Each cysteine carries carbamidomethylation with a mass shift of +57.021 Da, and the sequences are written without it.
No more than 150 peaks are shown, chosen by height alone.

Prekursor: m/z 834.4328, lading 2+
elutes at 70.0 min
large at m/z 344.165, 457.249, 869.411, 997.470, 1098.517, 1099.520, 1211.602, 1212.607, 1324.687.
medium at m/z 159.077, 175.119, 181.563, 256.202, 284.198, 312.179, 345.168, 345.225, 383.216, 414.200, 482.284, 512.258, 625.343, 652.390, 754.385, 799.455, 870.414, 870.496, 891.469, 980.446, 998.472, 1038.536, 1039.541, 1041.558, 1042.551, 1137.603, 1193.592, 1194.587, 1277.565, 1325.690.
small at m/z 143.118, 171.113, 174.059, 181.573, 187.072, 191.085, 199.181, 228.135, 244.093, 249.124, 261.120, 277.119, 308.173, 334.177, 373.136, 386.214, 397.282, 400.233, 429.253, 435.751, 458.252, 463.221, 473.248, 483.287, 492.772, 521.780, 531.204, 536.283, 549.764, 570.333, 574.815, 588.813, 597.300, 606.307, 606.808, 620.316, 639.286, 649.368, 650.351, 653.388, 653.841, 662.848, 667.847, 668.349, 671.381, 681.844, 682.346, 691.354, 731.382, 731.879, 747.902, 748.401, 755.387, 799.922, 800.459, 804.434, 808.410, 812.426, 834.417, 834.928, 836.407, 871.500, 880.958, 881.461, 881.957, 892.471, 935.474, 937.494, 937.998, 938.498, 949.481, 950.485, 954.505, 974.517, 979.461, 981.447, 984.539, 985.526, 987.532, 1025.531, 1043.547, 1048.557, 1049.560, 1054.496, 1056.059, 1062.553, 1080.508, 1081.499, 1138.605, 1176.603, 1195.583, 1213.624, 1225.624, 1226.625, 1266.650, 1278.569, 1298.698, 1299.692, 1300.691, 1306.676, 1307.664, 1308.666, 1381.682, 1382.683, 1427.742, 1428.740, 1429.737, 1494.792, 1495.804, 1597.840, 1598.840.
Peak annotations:
b2 344.165
y10 1211.602
y9 1098.517
y10 iso1 1212.607
y9 iso1 1099.520
b3 457.249
y11 1324.687
y8 997.470
y7 869.411
y11 iso1 1325.690
y1 175.119
y6 754.385
b2 iso1 345.168
y3 383.216
y8 iso1 998.472
int(K[Acetyl]I-28) 256.202
y4 512.258
y10-17 1194.587
y5 625.343
int(K[Acetyl]I) 284.198
y8-17 980.446
y2 312.179
y7 iso1 870.414
y10-18 1193.592
b3 iso1 458.252
b4 570.333
y9-17 1081.499
b1 174.059
y11-17 1307.664
int(QD) 244.093
y12^2 iso1 748.401
y9^2 549.764
y10-17 iso1 1195.583
y9-18 1080.508
y11^2 662.848
y6 iso1 755.387
y8-18 979.461
y12 1494.792
y10^2 606.307
b5 671.381
y12^2 747.902
a3 429.253
int(QDE) 373.136
y11-18^2 653.841
y10-18^2 597.300
int(K[Acetyl]IL) 397.282
y10^2 iso1 606.808
y8-17 iso1 981.447
immonium K(ac) 143.118
y11-18 1306.676
y11-17 iso1 1308.666
y12 iso1 1495.804
Best candidate: [Acetyl]-MK[Acetyl]ILTQDEIEAHR, strong
Share of listed intensity explained: 64%
Protein: Respiratory supercomplex factor 2, mitochondrial (RCF2, P53721)
Taxon: Saccharomyces cerevisiae
Stretches of unproven order: none

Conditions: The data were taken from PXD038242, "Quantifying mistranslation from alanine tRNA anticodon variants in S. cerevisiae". organism=Saccharomyces cerevisiae. Sample conditions: material: cells; medium: medium lacking leucine and uracil. Protease: trypsin. Fragmentation: HCD; instrument: Orbitrap Eclipse.